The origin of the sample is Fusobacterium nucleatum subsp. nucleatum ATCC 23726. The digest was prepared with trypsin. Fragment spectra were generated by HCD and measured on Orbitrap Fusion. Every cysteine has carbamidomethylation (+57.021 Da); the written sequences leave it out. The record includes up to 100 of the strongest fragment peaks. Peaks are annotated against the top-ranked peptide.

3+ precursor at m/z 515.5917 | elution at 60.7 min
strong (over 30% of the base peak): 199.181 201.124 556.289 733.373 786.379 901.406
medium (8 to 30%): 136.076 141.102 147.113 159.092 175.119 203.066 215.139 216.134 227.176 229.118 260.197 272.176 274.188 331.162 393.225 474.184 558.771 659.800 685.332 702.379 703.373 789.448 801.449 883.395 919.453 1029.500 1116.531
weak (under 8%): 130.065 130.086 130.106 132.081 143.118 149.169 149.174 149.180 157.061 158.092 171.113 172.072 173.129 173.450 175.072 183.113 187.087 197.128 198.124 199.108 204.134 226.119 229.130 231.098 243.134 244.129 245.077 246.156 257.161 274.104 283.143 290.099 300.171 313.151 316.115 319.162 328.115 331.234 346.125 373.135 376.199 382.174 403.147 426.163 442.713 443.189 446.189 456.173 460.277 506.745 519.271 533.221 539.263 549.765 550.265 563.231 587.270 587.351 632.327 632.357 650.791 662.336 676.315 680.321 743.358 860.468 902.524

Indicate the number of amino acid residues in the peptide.
The peptide has 13 residues.

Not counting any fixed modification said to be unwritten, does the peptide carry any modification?
No, there is none to report.

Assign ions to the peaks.
imm. Y 136.076, y1-NH3 158.092, int(IS-CO) 173.129, int(SD-CO) 175.072, y1 175.119, int(IS-H2O) 183.113, int(SK-H2O) 198.124, a2 199.181, int(IS) 201.124, int(SD) 203.066, int(SK) 216.134, b2 227.176, y2-NH3 229.130, int(TE) 231.098, int(KD) 244.129, y2 246.156, int(SDS) 290.099, int(DSK-H2O) 313.151, int(DTE-H2O) 328.115, int(DSK) 331.162, int(DTE) 346.125, y3-NH3 376.199, int(YFA) 382.174, y3 393.225, int(DSKD) 446.189, y8-NH3++ 506.745, y4-NH3 539.263, y9-H2O++ 549.765, y9-H2O++ iso1 550.265, y4 556.289, y9++ 558.771, y11-H2O++ 650.791, y11++ 659.800, y5 685.332, y6 786.379, y7-H2O 883.395, y7 901.406, y8 1029.500, y9 1116.531

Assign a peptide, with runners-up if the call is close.
LISDSKDTEYFAR (prob. 0.99)